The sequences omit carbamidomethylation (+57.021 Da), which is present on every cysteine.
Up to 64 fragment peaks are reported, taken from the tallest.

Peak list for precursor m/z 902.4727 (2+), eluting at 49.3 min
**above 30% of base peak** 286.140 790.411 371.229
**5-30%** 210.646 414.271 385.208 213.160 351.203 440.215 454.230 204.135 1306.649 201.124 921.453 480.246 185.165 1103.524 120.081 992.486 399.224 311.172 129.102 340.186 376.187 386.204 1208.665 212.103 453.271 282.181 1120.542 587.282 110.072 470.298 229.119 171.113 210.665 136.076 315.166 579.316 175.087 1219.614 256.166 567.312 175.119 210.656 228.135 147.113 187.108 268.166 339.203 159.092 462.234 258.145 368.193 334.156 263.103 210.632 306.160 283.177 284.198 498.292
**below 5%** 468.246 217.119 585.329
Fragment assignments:
147.113: y1
204.135: y2
351.203: y3
480.246: y4
579.316: y5
790.411: y7
921.453: y8
992.486: y9
1120.542: y10
1219.614: y11
1306.649: y12
171.113: b2
286.140: b3
399.224: b4
498.292: b5
585.329: b6
129.102: y1-H2O
187.108: y2-NH3
462.234: y4-H2O
1103.524: y10-NH3
567.312: b6-H2O
258.145: a3
371.229: a4
470.298: a5
185.165: internal IV-CO
201.124: internal DI-CO
212.103: internal PN
213.160: internal IV
228.135: internal VQ
229.119: internal DI
311.172: internal PNV
315.166: internal SVQ
376.187: internal VEF
385.208: internal GDIV
386.204: internal SVQA
440.215: internal PNVE
587.282: internal PNVEF
120.081: imm. F
Proposed peptides:
  LGDIVSVQAMPNVEFGK	high, 99%
Molecular formula: C80H130N20O25S; Theoretical neutral mass: 1802.9237 Da; Precursor error: +4.0 ppm; Share of listed intensity explained: 73%; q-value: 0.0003; Order not shown by the fragments: L1-G2, P11-N12

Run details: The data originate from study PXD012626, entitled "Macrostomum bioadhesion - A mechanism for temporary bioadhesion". Organism of origin: Macrostomum lignano. Sample details: strain: DV1; material: tail tissue; extract: deglycosylated. Proteolysis was carried out with trypsin. Instrument and fragmentation method: Q Exactive, HCD.